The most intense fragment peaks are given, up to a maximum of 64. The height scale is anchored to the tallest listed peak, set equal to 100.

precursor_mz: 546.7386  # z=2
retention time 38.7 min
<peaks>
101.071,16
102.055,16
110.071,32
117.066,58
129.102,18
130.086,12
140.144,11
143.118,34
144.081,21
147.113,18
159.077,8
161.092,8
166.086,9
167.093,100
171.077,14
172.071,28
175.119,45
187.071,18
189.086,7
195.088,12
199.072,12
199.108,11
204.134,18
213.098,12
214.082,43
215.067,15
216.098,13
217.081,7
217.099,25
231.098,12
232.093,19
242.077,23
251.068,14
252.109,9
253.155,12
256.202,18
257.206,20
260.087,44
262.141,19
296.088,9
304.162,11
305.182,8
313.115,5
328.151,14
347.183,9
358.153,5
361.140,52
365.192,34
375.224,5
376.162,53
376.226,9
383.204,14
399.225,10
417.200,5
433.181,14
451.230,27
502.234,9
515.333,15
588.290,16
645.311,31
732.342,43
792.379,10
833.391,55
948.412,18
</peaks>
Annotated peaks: y1 (175.119) | y2 (304.162) | y3 (451.230) | y4 (588.290) | y5 (645.311) | y6 (732.342) | y7 (833.391) | y7^2 (417.200) | y8 (948.412) | b2 (260.087) | b3 (361.140) | b2-H2O (242.077) | a1 (117.066) | a2 (232.093) | immonium E (102.055) | immonium H (110.071)
Peptide matches:
1. (+57.02)-SDTSGHFER, 0.85
Mods: carbamidomethylation on the N-terminus; Formula: C44H65N15O18; Calculated mass: 1091.4632 Da; Bond coverage: 8 of 8; Taxon: Homo sapiens; Order not shown by the fragments: none

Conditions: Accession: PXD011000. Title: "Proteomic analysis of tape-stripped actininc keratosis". Species of origin: Homo sapiens. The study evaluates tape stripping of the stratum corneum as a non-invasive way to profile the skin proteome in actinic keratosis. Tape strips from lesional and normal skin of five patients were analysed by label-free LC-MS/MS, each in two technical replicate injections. The digest was prepared with trypsin. Spectra were recorded on Q Exactive using HCD fragmentation.